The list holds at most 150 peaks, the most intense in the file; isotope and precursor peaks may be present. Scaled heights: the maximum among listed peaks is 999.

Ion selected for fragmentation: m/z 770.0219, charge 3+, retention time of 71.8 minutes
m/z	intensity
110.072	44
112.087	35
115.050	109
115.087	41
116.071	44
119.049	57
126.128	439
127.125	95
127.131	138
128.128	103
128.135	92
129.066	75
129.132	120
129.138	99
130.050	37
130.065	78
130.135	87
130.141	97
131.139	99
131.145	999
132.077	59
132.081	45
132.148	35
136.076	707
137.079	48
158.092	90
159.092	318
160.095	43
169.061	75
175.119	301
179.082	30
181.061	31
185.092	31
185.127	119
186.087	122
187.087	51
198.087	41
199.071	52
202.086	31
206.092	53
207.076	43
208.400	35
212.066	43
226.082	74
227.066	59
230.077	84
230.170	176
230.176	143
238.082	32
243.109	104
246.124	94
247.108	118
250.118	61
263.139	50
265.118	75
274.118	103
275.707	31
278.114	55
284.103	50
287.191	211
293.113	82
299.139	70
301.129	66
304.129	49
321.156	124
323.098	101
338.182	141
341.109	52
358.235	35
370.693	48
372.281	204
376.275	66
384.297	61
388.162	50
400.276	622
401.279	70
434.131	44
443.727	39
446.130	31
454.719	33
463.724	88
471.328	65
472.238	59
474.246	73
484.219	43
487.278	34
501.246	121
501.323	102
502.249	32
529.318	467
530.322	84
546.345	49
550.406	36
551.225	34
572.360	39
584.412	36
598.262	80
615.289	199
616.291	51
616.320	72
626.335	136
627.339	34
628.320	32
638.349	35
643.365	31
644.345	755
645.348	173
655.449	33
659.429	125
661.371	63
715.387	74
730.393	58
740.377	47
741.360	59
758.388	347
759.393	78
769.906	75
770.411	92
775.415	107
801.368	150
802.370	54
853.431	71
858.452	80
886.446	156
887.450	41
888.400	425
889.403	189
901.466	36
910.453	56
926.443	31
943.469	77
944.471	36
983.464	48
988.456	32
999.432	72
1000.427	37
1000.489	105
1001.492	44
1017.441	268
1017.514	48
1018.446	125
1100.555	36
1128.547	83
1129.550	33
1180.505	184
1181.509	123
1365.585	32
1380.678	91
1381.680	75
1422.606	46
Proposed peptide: [TMT6plex]-GLEDNQGGQYESWNYYR [very high, 99%]
PTMs: a TMT 6/10/11-plex tag on the N-terminus; Molecular formula: C99[13C]4H143N26[15N]O34; Explained intensity: 75%; Bonds covered: 16 of 16; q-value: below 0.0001; From protein: DnaJ homolog subfamily C member 10 (DNAJC10, Q8IXB1); Location: 103-119; Order not shown by the fragments: none
Marked peaks: immonium R-NH3 at 112.087, GG internal at 115.050, reporter at 126.128, reporter at 127.125, reporter at 127.131, reporter at 128.128, reporter at 128.135, reporter at 129.132, reporter at 129.138, reporter at 130.135, reporter at 130.141, reporter at 131.139, reporter at 131.145, reporter M+1 at 132.148, immonium Y at 136.076, immonium Y M+1 at 137.079, y1-NH3+ at 158.092, immonium W at 159.092, immonium W M+1 at 160.095, y1+ at 175.119, QG internal at 186.087, DN internal at 230.077, cleaved tag at 230.170, NQ internal at 243.109, SW-CO internal at 246.124, NY-CO internal at 250.118, YE-CO internal at 265.118, SW internal at 274.118, NY internal at 278.114, b1+ at 287.191, YE internal at 293.113, WN internal at 301.129, y2-NH3+ at 321.156, y2+ at 338.182, a2+ at 372.281, SWN internal at 388.162, b2+ at 400.276, b2+ M+1 at 401.279, y3-NH3+ at 484.219, y3+ at 501.246, a3+ at 501.323, y3+ M+1 at 502.249, b3+ at 529.318, b3+ M+1 at 530.322, SWNY internal at 551.225, y4-NH3+ at 598.262, y4+ at 615.289, y4+ M+1 at 616.291, b4-H2O+ at 626.335, b4-H2O+ M+1 at 627.339, b4+ at 644.345, b4+ M+1 at 645.348, a5+ at 730.393, b5-H2O+ at 740.377, b5-NH3+ at 741.360, b5+ at 758.388, b5+ M+1 at 759.393, y5+ at 801.368, y5+ M+1 at 802.370, a6+ at 858.452, b6+ at 886.446, b6+ M+1 at 887.450, y6+ at 888.400, y6+ M+1 at 889.403, b7-NH3+ at 926.443, b7+ at 943.469, b7+ M+1 at 944.471, b8-NH3+ at 983.464, y7-H2O+ at 999.432, y7-H2O+ M+1 at 1000.427, b8+ at 1000.489, b8+ M+1 at 1001.492, y7+ at 1017.441, y7+ M+1 at 1018.446, a9+ at 1100.555, b9+ at 1128.547, b9+ M+1 at 1129.550, y8+ at 1180.505, y8+ M+1 at 1181.509, y10+ at 1365.585, y11+ at 1422.606

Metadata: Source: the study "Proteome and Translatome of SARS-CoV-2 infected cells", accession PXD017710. The biological material was derived from Homo sapiens. Recorded for this sample: run type: fraction series; material: cells; fraction: 2. Digestion of the proteins employed trypsin. Run on Q Exactive HF, fragmented with HCD.